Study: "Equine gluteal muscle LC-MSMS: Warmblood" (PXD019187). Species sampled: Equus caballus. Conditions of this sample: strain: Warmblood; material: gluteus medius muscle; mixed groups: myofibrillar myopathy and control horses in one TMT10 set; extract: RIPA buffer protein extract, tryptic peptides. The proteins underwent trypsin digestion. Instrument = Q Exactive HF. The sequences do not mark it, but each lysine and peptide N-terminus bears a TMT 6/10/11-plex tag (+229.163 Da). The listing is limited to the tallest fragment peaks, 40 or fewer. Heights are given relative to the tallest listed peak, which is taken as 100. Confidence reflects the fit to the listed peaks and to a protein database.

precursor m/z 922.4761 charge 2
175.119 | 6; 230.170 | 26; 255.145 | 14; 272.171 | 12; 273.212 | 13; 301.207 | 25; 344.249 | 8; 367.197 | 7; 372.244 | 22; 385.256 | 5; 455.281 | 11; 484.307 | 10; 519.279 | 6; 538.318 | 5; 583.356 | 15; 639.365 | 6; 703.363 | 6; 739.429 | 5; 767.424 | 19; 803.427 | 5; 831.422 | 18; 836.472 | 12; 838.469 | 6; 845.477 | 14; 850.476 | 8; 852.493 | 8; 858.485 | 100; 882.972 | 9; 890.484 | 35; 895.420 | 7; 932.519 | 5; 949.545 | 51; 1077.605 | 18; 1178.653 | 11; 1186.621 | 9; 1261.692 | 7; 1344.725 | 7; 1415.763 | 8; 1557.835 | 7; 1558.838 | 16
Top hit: AAM[Oxidation]M[Oxidation]TQPPATPTLPR
How sure: almost certain, 99%
PTMs: oxidation on M3 and oxidation on M4 | Calculated mass: 1842.9535 Da | Precursor mass error: -8.6 ppm | Explained intensity: 58% | Cleavages seen: 11 of 14 | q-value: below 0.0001 | Organism: Equus caballus
Explained peaks: {"175.119": "y1", "272.171": "y2", "385.256": "y3", "583.356": "y5", "852.493": "y8", "949.545": "y9", "1077.605": "y10", "1178.653": "y11", "301.207": "b1", "372.244": "b2", "519.279": "b3", "895.420": "b6", "255.145": "y2-NH3", "932.519": "y9-NH3", "1261.692": "y12-CH4SO", "455.281": "b3-CH4SO", "703.363": "b5-CH4SO", "831.422": "b6-CH4SO", "273.212": "a1", "344.249": "a2", "890.484": "p-CH4SO 2+", "367.197": "int. PPAT", "230.170": "cleaved tag"}